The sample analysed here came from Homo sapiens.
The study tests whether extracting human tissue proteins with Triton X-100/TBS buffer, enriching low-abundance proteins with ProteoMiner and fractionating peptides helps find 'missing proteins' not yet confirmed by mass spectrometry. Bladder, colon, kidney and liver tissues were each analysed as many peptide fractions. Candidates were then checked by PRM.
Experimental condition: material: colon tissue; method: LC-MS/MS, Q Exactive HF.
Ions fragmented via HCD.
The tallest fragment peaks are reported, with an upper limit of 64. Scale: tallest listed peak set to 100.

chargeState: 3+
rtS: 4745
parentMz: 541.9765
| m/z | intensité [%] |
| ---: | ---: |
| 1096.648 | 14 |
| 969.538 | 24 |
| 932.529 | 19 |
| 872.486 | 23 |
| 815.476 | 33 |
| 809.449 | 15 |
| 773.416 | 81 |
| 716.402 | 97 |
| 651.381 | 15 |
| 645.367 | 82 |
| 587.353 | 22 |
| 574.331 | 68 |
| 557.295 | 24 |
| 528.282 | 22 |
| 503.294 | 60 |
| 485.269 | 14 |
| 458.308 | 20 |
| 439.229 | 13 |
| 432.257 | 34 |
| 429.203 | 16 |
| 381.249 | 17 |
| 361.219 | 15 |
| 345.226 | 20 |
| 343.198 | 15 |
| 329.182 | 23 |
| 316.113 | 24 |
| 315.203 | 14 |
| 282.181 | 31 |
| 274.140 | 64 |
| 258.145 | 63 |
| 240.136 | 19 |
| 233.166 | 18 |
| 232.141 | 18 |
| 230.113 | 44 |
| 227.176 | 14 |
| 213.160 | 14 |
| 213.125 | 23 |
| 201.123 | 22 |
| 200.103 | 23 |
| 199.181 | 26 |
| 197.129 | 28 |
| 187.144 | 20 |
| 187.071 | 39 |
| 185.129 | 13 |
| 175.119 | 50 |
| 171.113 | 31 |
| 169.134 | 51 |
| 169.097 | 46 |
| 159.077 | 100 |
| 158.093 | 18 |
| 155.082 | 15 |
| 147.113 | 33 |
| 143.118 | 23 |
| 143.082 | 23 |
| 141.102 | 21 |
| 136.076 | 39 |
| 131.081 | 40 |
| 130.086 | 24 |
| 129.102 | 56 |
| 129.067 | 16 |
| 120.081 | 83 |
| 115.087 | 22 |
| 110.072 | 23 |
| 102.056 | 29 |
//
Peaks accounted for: 175.119 [y1 +R], 361.219 [y3 +SV], 432.257 [y4 +A], 503.294 [y5 +A], 574.331 [y6 +A], 645.367 [y7 +A], 716.402 [y8 +A], 815.476 [y9 +V], 1096.648 [y12 +PAL], 159.077 [b2 +SA], 258.145 [b3 +V], 329.182 [b4 +A], 528.282 [b7 +GAA], 809.449 [b10 +PAL], 158.093 [y1-NH3], 240.136 [b3-H2O], 439.229 [b6-H2O], 131.081 [a2], 200.103 [int AGA], 230.113 [int AAS], 282.181 [int PAL], 381.249 [int PALV]
Peptide: SAVAGAAPALVAAAAASVR
Reliability: 0.99
Mods: none
Molecular formula: C70H122N22O22
Theoretical neutral mass: 1622.9104 Da
Error: -1.7 ppm
Intensity explained: 43%
Backbone bonds with an ion: 12 of 18
Source protein: Forkhead box protein K1 (FOXK1, P85037)
Position in protein: 81-99
Precursor neutral mass: 1622.908 Da
Order not fixed by the main ion series: S1-A2, G5-A7, P8-L10, S17-V18